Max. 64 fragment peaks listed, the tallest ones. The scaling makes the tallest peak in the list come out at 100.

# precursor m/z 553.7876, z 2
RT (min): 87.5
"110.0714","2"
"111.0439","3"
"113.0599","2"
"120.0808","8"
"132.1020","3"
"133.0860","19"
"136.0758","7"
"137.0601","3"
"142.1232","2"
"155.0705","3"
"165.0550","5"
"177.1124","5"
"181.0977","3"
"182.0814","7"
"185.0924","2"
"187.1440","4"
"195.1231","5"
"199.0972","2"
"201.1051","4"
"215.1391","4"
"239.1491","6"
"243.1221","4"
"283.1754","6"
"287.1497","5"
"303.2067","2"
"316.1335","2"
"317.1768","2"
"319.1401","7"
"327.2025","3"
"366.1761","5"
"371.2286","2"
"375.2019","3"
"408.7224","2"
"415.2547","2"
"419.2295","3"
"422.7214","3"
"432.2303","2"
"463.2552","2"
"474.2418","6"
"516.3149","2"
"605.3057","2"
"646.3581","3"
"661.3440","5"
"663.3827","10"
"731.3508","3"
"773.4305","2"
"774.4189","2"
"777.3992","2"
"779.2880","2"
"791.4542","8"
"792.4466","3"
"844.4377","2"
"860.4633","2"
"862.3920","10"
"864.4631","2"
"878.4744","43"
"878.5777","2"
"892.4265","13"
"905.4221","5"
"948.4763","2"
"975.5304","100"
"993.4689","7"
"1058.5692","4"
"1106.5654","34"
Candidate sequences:
1. MPSQFRDIL (0.99)
Modifications: none; Calculated mass: 1105.5590 Da; Matched intensity: 54%; Backbone bonds with an ion: 7 of 8; Precursor neutral mass: 1105.561 Da; Residues whose order the peaks leave open: R6-D7
Labelled peaks: 120.0808: imm(F), 132.1020: y1, 185.0924: internal-PS, 201.1051: a2, 316.1335: b3, 516.3149: y4, 646.3581: y5-NH3, 663.3827: y5, 731.3508: internal-PSQFRD, 773.4305: y6-H2O, 774.4189: y6-NH3, 860.4633: y7-H2O, 862.3920: b7, 878.4744: y7, 975.5304: y8, 1106.5654: p

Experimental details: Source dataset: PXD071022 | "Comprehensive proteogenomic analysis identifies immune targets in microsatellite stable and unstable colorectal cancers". Taxonomy: Homo sapiens. Recorded for this sample: material: primary tumor tissue (large intestine); clinical group: colorectal adenocarcinoma; extract: HLA class I peptides (W6/32 immunoprecipitation). The peptides went into the measurement without being digested by a protease. The spectra were recorded on Orbitrap Ascend.